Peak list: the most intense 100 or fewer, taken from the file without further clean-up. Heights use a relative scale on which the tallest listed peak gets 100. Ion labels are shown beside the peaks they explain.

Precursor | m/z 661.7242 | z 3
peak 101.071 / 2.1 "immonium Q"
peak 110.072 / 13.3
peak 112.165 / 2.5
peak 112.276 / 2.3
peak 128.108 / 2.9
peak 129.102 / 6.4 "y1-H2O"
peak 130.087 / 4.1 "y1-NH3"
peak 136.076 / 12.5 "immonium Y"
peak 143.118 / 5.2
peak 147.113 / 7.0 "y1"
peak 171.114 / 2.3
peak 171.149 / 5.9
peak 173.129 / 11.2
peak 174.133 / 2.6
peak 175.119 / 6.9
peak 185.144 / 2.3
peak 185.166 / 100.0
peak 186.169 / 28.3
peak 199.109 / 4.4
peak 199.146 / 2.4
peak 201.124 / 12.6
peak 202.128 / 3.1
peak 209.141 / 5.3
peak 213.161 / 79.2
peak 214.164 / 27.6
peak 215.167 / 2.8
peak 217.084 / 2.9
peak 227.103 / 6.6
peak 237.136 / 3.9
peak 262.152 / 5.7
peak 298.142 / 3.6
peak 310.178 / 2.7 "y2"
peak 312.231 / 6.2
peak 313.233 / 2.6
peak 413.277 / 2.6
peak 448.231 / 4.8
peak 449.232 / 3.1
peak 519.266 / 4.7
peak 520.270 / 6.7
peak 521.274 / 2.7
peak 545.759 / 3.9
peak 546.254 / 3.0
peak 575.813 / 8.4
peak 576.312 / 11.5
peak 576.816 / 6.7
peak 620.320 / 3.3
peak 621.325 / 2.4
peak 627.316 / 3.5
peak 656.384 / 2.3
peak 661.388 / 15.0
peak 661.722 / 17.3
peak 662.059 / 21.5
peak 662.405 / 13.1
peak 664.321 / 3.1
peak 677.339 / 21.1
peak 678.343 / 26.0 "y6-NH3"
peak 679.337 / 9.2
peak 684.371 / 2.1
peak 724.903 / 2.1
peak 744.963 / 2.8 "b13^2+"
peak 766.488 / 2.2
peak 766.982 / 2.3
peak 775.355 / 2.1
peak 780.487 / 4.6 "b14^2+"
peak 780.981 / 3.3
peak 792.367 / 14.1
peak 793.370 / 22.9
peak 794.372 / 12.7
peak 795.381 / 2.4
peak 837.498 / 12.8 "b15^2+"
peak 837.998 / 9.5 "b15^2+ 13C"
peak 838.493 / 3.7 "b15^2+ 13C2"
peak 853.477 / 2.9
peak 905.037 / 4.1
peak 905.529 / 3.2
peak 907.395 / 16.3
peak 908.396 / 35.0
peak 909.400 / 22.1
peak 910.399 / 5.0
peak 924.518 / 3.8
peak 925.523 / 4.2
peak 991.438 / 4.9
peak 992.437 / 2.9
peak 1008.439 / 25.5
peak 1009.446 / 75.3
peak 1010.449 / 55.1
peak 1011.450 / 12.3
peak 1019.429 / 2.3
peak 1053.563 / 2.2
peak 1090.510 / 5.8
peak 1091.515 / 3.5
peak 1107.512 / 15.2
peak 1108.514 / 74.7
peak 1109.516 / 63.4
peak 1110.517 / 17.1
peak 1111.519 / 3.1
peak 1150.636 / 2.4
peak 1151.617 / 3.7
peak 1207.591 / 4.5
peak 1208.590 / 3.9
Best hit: VNRPIQLRPITLSANYK 90%
Modifications: none | Molecular formula: C89H151N27O24 | Monoisotopic mass: 1982.1425 Da | Matched intensity: 8% | Cleavages seen: 4 of 16 | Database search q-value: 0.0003 | Protein: Cytochrome B pre-mRNA-processing protein 2 (CBP2, P03874) | Position in protein: 524-540 | Stretches of unproven order: V1-S13
Apparently also in the isolation window: LVVTDDGTAWSR, 2+, precursor 660.34. Ions: y1 175.119, b2 213.161, y2 262.152, b3 312.231, b4 413.277, y5 620.320, y6 677.339, y7 792.367, y8 907.395, y10 1107.512

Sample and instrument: Sample: Saccharomyces cerevisiae. The sample: material: mitochondria; genotype: wild type; method: Orbitrap Exploris 480, DDA positive mode. Peptides were generated by digestion with trypsin. The data were collected using HCD fragmentation.